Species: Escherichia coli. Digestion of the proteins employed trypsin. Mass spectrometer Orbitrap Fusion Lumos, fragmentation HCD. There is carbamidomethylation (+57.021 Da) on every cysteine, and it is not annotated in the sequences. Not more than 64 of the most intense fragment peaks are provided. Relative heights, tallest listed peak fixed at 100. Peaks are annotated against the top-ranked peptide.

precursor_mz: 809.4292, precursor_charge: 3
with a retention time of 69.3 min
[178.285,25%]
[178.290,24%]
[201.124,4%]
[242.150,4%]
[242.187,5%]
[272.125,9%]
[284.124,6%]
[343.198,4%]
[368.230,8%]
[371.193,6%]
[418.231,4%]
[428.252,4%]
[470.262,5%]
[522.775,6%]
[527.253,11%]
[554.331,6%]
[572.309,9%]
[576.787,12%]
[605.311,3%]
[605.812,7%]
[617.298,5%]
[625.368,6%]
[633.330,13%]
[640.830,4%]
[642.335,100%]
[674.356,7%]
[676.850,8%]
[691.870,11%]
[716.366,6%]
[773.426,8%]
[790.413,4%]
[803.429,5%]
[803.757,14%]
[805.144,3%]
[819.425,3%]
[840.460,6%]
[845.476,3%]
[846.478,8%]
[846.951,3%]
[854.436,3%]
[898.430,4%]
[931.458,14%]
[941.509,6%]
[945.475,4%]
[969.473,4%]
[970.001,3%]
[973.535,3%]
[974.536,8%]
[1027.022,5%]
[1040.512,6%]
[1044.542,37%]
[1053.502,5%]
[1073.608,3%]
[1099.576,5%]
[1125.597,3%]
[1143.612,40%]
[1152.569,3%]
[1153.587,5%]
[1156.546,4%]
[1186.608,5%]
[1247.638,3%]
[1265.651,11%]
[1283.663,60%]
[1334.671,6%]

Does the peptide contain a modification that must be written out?
Yes, list oxidation on M6.

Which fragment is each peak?
mz,ion
242.150,internal GAL
272.125,b3
343.198,a4
368.230,y3
371.193,b4
470.262,b5
554.331,y5
617.298,b6
625.368,y6
633.330,y13-H2O^2
642.335,y13^2
691.870,y14^2
716.366,b7
803.429,parent-H2O^3
803.757,parent-NH3^3
840.460,y8
846.951,y18-H2O^2
931.458,b10
941.509,y9
970.001,y20-H2O^2
1044.542,b11
1099.576,y11
1125.597,b12-H2O
1143.612,b12
1186.608,y12
1265.651,y13-H2O
1283.663,y13

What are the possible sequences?
GDVVVM(ox)VSGALVPSGTTNTASVHVL (0.99)